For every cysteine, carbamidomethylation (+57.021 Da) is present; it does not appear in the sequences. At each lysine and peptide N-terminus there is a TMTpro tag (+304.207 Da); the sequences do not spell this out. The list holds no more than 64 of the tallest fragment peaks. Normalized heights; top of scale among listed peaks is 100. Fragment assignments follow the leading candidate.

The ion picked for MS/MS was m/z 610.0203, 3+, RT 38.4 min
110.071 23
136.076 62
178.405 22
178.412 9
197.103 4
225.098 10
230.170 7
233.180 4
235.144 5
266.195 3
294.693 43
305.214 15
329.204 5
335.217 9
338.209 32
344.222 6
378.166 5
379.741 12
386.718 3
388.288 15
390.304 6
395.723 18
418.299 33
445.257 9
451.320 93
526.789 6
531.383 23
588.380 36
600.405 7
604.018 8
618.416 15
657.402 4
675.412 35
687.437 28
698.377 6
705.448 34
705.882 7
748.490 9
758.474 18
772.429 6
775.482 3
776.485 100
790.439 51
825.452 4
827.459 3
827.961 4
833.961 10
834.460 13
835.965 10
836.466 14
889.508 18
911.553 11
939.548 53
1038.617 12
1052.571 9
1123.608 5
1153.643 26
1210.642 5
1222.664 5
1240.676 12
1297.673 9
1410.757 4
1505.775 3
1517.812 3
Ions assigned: 451.320 -> y1, 588.380 -> y2, 294.693 -> y2^2, 675.412 -> y3, 338.209 -> y3^2, 790.439 -> y4, 395.723 -> y4^2, 889.508 -> y5, 445.257 -> y5^2, 1052.571 -> y6, 526.789 -> y6^2, 1123.608 -> y7, 1210.642 -> y8, 1297.673 -> y9, 1410.757 -> y10, 705.882 -> y10^2, 418.299 -> b1, 531.383 -> b2, 618.416 -> b3, 705.448 -> b4, 776.485 -> b5, 939.548 -> b6, 1038.617 -> b7, 1153.643 -> b8, 1240.676 -> b9, 657.402 -> y3-18, 329.204 -> y3-18^2, 772.429 -> y4-18, 386.718 -> y4-18^2, 600.405 -> b3-18, 687.437 -> b4-18, 758.474 -> b5-18, 1222.664 -> b9-18, 390.304 -> a1, 748.490 -> a5, 911.553 -> a6, 604.018 -> prec-18^3, 197.103 -> internal-SH-28, 225.098 -> internal-SH, 378.166 -> internal-YVD, 110.071 -> imm(H), 136.076 -> imm(Y), 305.214 -> tag ion
First choice: LLSSAYVDSHK (99%)
Modifications: only the fixed ones | Formula: C70[13C]14H136N16[15N]4O24 | Monoisotopic mass: 1827.0387 Da | Precursor mass error: +0.2 ppm | Share of listed intensity explained: 85% | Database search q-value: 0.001 | Protein match: Small ribosomal subunit protein mS27 (MRPS27, Q92552) | Position in protein: 29-39 | Observed mass: 1827.039 Da | Cleavage: one end was not made by the enzyme | Residues whose order the peaks leave open: none

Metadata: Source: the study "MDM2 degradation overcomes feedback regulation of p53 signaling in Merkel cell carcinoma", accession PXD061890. Sampled organism(s): Homo sapiens. The protease here was trypsin. Setup: Orbitrap Fusion Lumos, HCD.